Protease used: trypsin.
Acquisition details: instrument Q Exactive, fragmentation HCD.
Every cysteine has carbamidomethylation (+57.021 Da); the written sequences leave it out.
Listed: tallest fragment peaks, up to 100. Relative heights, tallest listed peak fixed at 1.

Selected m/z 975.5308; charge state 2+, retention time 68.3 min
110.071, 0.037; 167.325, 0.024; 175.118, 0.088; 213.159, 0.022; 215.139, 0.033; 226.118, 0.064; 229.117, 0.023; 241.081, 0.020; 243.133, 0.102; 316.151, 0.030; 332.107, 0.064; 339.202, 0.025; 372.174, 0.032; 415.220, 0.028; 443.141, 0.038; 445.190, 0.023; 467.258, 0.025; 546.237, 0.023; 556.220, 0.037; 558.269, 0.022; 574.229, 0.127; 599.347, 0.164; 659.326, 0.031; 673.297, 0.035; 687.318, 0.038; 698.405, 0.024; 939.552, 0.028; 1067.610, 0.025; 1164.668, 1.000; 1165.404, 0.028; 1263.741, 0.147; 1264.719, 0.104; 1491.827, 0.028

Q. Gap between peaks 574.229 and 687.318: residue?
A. Taking the difference yields 113.089, in agreement with leucine or isoleucine (L/I), residue mass 113.084.

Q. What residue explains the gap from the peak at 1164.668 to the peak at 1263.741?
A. Observed difference: 99.073. Matching residue: valine (V). Residue mass: 99.068.

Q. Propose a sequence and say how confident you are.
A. LEESDIVPQLQVPVLDR
Estimated probability: 99%
Close rivals: n/a

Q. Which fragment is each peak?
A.
m/z 1164.668: y10
m/z 599.347: y5
m/z 1263.741: y11
m/z 574.229: b5
m/z 243.133: b2
m/z 175.118: y1
m/z 332.107: int(ESD)
m/z 226.118: int(PQ)
m/z 687.318: b6
m/z 556.220: b5-H2O
m/z 215.139: a2
m/z 372.174: b3
m/z 316.151: int(SDI)
m/z 939.552: y8
m/z 1491.827: y13
m/z 467.258: int(PQLQ)
m/z 339.202: int(PQL)
m/z 1067.610: y9
m/z 698.405: y6
m/z 229.117: int(DI)
m/z 445.190: int(ESDI)
m/z 546.237: a5
m/z 213.159: int(IV)

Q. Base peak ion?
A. For m/z 1164.668, the assignment is y10: the last 10 residues (PQLQVPVLDR), charge 1+.

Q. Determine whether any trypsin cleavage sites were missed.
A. The peptide contains none.

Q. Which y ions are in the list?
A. y1, y5, y6, y8, y9, y10, y11 and y13.